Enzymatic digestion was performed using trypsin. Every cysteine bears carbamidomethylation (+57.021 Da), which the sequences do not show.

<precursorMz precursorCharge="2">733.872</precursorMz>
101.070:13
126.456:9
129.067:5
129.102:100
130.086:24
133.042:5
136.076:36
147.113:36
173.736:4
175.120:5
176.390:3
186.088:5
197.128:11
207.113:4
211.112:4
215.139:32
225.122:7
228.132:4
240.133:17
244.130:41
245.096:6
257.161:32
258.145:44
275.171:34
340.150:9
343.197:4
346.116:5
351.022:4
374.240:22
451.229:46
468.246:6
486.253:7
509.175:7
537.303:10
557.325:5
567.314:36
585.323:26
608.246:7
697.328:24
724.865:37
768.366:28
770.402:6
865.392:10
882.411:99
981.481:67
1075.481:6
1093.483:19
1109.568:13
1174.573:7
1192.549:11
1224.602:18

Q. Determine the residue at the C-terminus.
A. K, that is, lysine.

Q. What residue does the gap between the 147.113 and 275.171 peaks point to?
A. The match is glutamine (Q): gap 128.058, residue mass 128.059.

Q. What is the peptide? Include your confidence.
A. ELDKVNACYVQK 99%

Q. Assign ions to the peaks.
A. imm Q = 101.070, y1-H2O+ = 129.102, y1-NH3+ = 130.086, imm C(cam) = 133.042, imm Y = 136.076, y1+ = 147.113, NA internal = 186.088, a2+ = 215.139, b2-H2O+ = 225.122, VQ internal = 228.132, DK internal = 244.130, y2-H2O+ = 257.161, y2-NH3+ = 258.145, y2+ = 275.171, b3-H2O+ = 340.150, DKV internal = 343.197, NAC internal = 346.116, y3+ = 374.240, b4-H2O+ = 468.246, b4+ = 486.253, y4+ = 537.303, a5+ = 557.325, b5-H2O+ = 567.314, b5+ = 585.323, y5+ = 697.328, precursor-H2O++ = 724.865, y6+ = 768.366, b7+ = 770.402, y7-NH3+ = 865.392, y7+ = 882.411, y8+ = 981.481, b9-H2O+ = 1075.481, b9+ = 1093.483, y9+ = 1109.568, b10+ = 1192.549, y10+ = 1224.602

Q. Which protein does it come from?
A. Ankyrin repeat protein nuc-2 (SMACR_06722, A0A8S8ZSB0), residues 74 to 85.

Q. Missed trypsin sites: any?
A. 1 (after K4).

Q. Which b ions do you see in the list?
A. b4, b5, b7, b9 and b10.

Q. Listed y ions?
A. y1, y2, y3, y4, y5, y6, y7, y8, y9 and y10.